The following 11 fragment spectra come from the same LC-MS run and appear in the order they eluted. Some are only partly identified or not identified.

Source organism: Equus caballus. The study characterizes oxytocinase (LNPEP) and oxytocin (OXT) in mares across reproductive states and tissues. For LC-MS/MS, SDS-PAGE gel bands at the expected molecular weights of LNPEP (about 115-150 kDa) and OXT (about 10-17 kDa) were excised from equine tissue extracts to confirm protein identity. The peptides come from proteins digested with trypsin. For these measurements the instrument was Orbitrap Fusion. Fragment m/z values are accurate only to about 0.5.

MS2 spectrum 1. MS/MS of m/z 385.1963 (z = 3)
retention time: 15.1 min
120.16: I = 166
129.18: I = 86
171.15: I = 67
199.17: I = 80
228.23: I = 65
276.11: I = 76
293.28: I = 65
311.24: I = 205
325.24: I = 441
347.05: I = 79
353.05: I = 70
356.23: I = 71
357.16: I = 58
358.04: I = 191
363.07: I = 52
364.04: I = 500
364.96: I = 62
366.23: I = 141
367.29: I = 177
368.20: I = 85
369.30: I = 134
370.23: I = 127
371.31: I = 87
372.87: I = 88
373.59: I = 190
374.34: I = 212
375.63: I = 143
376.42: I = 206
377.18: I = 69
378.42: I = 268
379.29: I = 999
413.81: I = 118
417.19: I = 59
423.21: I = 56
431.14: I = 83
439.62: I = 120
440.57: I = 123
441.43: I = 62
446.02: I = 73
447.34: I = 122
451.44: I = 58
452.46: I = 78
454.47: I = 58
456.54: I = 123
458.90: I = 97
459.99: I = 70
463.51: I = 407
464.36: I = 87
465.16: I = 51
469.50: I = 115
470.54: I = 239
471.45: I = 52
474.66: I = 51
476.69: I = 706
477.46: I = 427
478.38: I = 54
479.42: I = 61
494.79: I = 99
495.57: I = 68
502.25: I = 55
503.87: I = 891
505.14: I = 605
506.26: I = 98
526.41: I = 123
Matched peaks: prec-H2O³⁺ at 379.29, y8²⁺ at 503.87, y4 at 505.14, b5²⁺ at 325.24, y3 at 374.34, imm(F) at 120.16, y6²⁺ at 366.23, y4 isotope at 506.26, b2 at 276.11, b3 at 423.21
What it could be: {"FKM[Oxidation]PEMNLK": "toss-up, 50%", "FKM[Oxidation]PEMNIK": "toss-up, 50%"}
The sequence fits with Ile and with Leu.
Observed mass: 1152.567 Da

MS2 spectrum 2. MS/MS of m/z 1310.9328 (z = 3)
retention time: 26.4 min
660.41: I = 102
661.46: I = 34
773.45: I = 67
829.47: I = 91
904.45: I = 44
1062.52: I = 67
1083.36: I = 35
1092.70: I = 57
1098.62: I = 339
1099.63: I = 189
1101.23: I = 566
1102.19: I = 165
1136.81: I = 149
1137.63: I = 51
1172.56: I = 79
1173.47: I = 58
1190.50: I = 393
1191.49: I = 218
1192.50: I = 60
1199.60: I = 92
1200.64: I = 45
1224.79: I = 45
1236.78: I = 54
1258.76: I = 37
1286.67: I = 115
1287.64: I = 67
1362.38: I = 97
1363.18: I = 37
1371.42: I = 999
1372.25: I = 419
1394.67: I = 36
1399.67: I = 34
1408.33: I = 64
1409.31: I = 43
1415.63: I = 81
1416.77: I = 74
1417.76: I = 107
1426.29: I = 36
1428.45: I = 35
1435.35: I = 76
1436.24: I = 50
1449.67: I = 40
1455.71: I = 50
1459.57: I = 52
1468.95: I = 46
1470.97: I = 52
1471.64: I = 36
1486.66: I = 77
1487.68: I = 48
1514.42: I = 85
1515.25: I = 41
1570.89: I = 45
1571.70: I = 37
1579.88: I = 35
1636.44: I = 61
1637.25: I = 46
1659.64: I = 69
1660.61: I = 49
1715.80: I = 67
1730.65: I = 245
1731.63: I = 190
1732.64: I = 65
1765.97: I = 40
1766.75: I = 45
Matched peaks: y27²⁺ at 1371.42, y21²⁺ at 1101.23, b11 at 1190.50, y10 at 1098.62, b17 at 1730.65, b11 isotope at 1191.49, b17 isotope at 1731.63, y10 isotope at 1099.63, y22²⁺ at 1136.81, y12 at 1286.67, y6 at 660.41, y27-H2O²⁺ at 1362.38, y11 at 1199.60, y30²⁺ at 1514.42, y13 at 1415.63, y14 at 1486.66, y28²⁺ at 1435.35, y13 isotope at 1416.77, b16 at 1659.64, y7 at 773.45, b10 at 1062.52, y16 at 1715.80, b32²⁺ at 1636.44, y24²⁺ at 1236.78, b14 at 1459.57, y29²⁺ at 1470.97, b16 isotope at 1660.61, y14 isotope at 1487.68, y11 isotope at 1200.64, b8 at 904.45, b35²⁺ at 1765.97, b25²⁺ at 1258.76, b31²⁺ at 1579.88, y6 isotope at 661.46
What it could be: {"SSEKDEDLSAQPGDEAAPTGTETQAESTPEVISATPER": "near certain, 99%"}
Share of listed intensity explained: 71% | Observed mass: 3929.777 Da

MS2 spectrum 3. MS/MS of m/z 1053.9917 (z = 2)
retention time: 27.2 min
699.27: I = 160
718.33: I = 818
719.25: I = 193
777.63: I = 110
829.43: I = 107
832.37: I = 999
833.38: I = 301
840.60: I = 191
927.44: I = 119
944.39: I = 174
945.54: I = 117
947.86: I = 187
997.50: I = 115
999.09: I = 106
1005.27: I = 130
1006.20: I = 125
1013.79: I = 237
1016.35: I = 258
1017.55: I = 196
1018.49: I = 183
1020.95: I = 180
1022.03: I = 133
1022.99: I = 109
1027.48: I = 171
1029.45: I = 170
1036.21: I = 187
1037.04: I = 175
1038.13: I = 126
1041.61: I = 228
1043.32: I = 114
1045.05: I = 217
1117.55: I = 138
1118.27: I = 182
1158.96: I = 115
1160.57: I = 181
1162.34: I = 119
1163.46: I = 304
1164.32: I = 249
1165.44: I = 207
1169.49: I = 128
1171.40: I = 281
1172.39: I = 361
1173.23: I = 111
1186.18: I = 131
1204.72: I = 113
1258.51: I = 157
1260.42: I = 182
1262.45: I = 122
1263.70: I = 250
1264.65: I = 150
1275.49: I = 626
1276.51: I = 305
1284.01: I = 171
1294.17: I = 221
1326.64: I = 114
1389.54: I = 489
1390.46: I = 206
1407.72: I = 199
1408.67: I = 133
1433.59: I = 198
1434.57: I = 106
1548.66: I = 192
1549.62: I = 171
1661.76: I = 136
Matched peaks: y7 at 832.37, y6 at 718.33, b13 at 1275.49, b14 at 1389.54, b13 isotope at 1276.51, y10 at 1163.46, y7 isotope at 833.38, y9 at 1016.35, y10 isotope at 1164.32, prec-H2O²⁺ at 1045.05, b14 isotope at 1390.46, y13 at 1433.59, y6 isotope at 719.25, y14 at 1548.66, b10 at 944.39, y14 isotope at 1549.62, b13-NH3 at 1258.51, y15 at 1661.76, y11 at 1262.45, b10-NH3 or y8-H2O at 927.44, y13 isotope at 1434.57
What it could be: {"GAM[Oxidation]AVIDGNVM[Oxidation]AINPSEETR": "very likely, 90%"}
Share of listed intensity explained: 47% | Observed mass: 2105.969 Da

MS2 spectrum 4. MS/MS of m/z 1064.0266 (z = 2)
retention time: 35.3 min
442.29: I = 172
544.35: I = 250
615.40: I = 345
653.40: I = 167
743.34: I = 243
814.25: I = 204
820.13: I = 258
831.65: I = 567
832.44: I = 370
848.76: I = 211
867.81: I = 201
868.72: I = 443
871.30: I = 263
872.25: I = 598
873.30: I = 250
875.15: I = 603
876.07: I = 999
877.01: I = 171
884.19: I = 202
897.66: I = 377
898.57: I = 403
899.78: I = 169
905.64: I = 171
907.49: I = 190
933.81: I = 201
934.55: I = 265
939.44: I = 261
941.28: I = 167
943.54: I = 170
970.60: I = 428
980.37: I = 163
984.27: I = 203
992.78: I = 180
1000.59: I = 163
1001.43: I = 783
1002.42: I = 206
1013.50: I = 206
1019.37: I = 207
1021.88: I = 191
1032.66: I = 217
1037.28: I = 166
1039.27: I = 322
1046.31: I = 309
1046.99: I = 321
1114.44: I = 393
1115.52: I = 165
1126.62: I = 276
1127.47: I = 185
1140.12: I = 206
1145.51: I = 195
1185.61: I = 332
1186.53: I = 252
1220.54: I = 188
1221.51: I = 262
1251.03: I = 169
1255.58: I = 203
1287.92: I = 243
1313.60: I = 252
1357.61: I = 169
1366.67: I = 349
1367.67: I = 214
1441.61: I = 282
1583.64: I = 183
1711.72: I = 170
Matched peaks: y8 at 1001.43, y7 at 872.25, y9 at 1114.44, y5 at 615.40, y10 at 1185.61, y12 at 1441.61, b10 at 1126.62, y11 at 1313.60, y10 isotope at 1186.53, y7 isotope at 873.30, y4 at 544.35, y6 at 743.34, b9 at 1013.50, y8 isotope at 1002.42, b7 at 814.25, b11 at 1255.58, b10 isotope at 1127.47, b14 at 1583.64, b15 at 1711.72, y9 isotope at 1115.52
What it could be: {"DSNQQLQQALEEQAQLQR": "near certain, 99%"}
Share of listed intensity explained: 33% | Observed mass: 2126.039 Da

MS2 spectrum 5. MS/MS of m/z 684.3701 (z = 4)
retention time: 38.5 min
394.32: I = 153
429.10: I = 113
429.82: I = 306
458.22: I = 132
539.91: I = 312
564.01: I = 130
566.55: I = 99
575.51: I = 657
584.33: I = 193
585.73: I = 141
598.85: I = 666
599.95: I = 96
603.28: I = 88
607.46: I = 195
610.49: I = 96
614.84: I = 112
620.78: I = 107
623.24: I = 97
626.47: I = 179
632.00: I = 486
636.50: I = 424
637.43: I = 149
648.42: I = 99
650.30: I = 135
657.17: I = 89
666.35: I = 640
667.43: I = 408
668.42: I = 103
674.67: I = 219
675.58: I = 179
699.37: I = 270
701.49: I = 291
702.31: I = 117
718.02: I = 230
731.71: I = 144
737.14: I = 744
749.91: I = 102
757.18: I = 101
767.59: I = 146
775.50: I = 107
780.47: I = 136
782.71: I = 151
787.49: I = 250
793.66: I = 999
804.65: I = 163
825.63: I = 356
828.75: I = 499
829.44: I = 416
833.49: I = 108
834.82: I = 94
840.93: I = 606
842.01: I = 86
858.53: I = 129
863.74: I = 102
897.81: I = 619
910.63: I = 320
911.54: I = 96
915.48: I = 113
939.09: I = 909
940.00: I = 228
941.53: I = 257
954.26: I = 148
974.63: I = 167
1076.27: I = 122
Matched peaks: y14²⁺ at 793.66, y17²⁺ at 939.09, y13²⁺ at 737.14, b17³⁺ at 598.85, b11²⁺ at 575.51, b17²⁺ at 897.81, b12²⁺ at 632.00, b18³⁺ at 636.50, y15²⁺ at 829.44, b23³⁺ at 825.63, y16²⁺ at 910.63, b10²⁺ at 539.91, b8²⁺ at 429.82, y12²⁺ at 701.49, y6 at 699.37, y8 at 941.53, b7 at 787.49, y5 at 584.33, y18²⁺ at 974.63, b7²⁺ at 394.32, b18²⁺ at 954.26, b14²⁺ at 731.71, y10²⁺ at 564.01, b8 at 858.53, b20²⁺ at 1076.27, b9 at 915.48, b16²⁺ at 833.49, b5 at 603.28
What it could be: {"RPYSVAIAGYALAQM[Oxidation]GKLEDPLLNK": "near certain, 99%"}
Share of listed intensity explained: 61% | Observed mass: 2733.451 Da

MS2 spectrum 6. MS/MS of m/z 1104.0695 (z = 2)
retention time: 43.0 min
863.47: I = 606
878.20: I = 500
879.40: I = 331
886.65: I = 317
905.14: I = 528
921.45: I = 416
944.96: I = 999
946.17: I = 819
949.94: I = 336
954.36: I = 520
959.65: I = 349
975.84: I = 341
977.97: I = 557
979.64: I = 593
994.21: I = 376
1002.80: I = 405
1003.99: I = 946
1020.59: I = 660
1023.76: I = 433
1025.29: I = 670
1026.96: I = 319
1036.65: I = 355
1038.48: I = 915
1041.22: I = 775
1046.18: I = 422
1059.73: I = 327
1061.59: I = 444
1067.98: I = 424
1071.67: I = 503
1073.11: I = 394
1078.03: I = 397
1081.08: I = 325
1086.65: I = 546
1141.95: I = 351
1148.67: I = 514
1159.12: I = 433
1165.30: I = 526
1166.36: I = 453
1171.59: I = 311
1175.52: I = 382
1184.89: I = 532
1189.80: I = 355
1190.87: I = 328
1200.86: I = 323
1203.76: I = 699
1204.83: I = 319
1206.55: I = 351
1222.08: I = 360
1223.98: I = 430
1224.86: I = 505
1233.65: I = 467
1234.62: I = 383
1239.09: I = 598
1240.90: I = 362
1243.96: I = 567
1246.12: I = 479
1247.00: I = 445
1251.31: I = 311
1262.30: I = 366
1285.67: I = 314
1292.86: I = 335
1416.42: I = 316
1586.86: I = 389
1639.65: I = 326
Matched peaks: y9 at 1020.59, y10 at 1148.67, y8 at 921.45, b14 at 1586.86, b9 at 1059.73, y14 at 1639.65
What it could be: {"VIIELFDNDQVGKDEFLGR": "very likely, 90%"}
Share of listed intensity explained: 9% | Observed mass: 2206.124 Da

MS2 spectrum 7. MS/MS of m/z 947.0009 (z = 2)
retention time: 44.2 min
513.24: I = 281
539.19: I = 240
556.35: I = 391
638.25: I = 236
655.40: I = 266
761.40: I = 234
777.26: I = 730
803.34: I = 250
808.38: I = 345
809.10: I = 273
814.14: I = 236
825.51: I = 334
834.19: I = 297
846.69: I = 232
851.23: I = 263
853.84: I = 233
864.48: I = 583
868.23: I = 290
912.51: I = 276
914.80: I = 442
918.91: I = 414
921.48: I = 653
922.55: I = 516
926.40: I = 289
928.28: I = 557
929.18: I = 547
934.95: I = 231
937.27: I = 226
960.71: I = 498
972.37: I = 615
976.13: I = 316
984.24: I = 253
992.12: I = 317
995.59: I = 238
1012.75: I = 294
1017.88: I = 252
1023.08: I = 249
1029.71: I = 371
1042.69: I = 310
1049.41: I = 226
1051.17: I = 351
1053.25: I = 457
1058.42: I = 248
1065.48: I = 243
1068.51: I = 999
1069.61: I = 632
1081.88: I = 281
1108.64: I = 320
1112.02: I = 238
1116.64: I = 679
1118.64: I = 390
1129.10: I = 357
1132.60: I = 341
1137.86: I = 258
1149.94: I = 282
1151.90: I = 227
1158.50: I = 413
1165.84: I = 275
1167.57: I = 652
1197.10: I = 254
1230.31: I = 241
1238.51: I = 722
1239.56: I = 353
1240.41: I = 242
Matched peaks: y9 at 1068.51, y6 at 777.26, y11 at 1238.51, b11 at 1116.64, y8 at 921.48, y10 at 1167.57, y9 isotope at 1069.61, y7 at 864.48, b5 at 556.35, b10 at 1029.71, y11 isotope at 1239.56, b8 at 825.51, b6 at 655.40
What it could be: {"TQLVNVAVFGSPWM[Oxidation]TVK": "very likely, 90%"}
Share of listed intensity explained: 32% | Observed mass: 1891.987 Da

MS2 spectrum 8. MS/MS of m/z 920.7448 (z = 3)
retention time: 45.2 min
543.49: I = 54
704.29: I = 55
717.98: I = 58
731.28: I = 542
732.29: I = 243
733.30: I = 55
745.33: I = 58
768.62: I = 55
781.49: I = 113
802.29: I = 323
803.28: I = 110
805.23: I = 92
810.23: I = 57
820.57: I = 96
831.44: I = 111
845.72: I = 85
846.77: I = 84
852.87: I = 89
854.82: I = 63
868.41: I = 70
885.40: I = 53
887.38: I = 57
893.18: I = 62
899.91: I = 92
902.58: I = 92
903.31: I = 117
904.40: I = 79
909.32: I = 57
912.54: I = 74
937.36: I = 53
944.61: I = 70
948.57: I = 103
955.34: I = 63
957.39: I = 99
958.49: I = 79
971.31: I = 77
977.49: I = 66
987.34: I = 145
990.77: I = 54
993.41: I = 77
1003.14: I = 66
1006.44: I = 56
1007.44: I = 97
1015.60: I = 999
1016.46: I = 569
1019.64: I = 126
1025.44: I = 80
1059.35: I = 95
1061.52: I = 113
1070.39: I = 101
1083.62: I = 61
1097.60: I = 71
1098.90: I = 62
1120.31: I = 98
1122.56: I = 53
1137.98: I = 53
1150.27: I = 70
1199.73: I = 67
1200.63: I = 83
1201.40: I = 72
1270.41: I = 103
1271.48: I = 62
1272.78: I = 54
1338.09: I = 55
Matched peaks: b19²⁺ at 1015.60, y6 at 731.28, y7 at 802.29, y6 isotope at 732.29, y9 at 987.34, y15²⁺ at 781.49, y7 isotope at 803.28, b11 at 1270.41, b9 at 1070.39, b8 at 957.39, y17²⁺ at 902.58, y16²⁺ at 845.72, b11 isotope at 1271.48, y20²⁺ at 1083.62, b7 at 810.23, b16²⁺ at 887.38
What it could be: {"FGQDFNTFLEAGVEM[Oxidation]AGQAPSQEDR": "very likely, 90%"}
Share of listed intensity explained: 44% | Observed mass: 2759.213 Da

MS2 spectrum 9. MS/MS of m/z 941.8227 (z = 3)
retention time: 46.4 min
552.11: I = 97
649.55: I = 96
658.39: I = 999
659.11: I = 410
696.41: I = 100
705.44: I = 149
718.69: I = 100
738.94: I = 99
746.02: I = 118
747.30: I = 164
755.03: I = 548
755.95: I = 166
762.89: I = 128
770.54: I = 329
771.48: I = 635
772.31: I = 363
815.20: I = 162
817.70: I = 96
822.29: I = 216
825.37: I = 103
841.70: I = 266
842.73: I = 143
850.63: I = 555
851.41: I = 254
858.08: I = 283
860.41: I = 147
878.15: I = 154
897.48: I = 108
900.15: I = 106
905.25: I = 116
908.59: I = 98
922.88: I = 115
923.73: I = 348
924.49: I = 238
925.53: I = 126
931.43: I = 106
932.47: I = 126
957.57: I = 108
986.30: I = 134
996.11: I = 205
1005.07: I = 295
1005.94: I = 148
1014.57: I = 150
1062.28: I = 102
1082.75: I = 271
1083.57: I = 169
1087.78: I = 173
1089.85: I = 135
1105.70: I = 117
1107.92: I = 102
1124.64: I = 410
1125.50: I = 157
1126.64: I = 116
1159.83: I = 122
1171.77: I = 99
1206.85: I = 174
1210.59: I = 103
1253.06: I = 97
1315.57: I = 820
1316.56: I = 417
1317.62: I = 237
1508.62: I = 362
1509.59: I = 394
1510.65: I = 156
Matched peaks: y13²⁺ at 658.39, y13 at 1315.57, y18²⁺ at 850.63, b16²⁺ at 755.03, y13 isotope at 1316.56, b11 at 1124.64, b16 isotope at 1509.59, b16 at 1508.62, y21²⁺ at 1005.07, y17²⁺ at 822.29, y25²⁺ at 1206.85, y7 at 747.30, b8 at 815.20, b11 isotope at 1125.50, b15²⁺ at 705.44, y8 at 860.41, b16-H2O²⁺ at 746.02, y9 at 931.43, y19²⁺ at 900.15, b25²⁺ at 1210.59, y22²⁺ at 1062.28, b15-H2O²⁺ at 696.41
What it could be: {"GQILAM[Oxidation]ANPIVGNGGVPDTAALDDLGLSK": "very likely, 90%"}
Share of listed intensity explained: 47% | Observed mass: 2822.446 Da

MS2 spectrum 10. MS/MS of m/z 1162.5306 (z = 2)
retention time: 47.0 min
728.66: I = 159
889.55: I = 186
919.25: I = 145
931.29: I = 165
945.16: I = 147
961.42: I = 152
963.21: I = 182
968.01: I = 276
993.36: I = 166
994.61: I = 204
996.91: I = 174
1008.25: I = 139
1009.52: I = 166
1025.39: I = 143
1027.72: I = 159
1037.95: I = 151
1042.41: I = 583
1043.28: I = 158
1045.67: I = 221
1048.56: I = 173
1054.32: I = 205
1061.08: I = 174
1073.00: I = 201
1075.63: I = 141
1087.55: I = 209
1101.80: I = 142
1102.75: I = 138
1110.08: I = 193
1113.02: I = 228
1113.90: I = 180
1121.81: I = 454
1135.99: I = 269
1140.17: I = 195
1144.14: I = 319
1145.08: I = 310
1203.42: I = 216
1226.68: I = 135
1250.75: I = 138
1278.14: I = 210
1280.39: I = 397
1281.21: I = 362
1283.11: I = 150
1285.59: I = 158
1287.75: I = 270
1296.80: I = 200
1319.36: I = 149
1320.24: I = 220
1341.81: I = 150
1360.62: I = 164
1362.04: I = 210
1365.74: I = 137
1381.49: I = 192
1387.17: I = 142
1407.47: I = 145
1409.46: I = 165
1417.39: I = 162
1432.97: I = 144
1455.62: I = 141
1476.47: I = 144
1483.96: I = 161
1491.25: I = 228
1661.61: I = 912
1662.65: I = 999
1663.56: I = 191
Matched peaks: y15 isotope at 1662.65, y15 at 1661.61, b8-H2O at 889.55
What it could be: {"ADEFSIPFEVEEVDDVSPGSR": "toss-up, 55%"}
Observed mass: 2323.047 Da

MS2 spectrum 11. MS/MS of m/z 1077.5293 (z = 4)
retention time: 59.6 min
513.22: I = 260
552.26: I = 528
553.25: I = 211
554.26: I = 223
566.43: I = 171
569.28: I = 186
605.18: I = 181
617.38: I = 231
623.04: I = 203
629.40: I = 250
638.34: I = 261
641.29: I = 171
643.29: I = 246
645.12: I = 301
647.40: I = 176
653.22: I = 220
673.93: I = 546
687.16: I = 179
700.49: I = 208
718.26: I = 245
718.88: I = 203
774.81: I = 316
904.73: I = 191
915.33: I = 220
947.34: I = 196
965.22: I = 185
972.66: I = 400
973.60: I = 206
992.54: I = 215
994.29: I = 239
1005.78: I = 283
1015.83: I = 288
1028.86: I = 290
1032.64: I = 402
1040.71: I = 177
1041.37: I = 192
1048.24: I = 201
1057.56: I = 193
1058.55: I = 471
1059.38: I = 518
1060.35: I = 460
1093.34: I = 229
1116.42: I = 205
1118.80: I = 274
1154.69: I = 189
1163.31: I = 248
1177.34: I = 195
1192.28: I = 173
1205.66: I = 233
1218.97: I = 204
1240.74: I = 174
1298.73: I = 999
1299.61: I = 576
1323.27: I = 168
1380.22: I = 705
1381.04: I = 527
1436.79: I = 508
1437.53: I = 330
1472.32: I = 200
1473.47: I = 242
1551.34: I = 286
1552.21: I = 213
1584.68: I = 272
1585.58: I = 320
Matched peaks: y23²⁺ at 1298.73, y24²⁺ at 1380.22, b5 at 552.26, y25²⁺ at 1436.79, y9 or b26³⁺ at 972.66, b15²⁺ at 774.81, y28²⁺ at 1551.34, y27³⁺ at 1005.78, b14²⁺ at 718.26, b9 at 994.29, b10 at 1093.34, b6 at 653.22, y8 at 915.33, b5 isotope at 553.25, y26²⁺ at 1472.32, b12²⁺ at 647.40
What it could be: {"HGEEVTPEDVLSAAIYPDVFAHFKDFTATFGPLDSLNTR": "very likely, 90%"}
Share of listed intensity explained: 31% | Observed mass: 4306.088 Da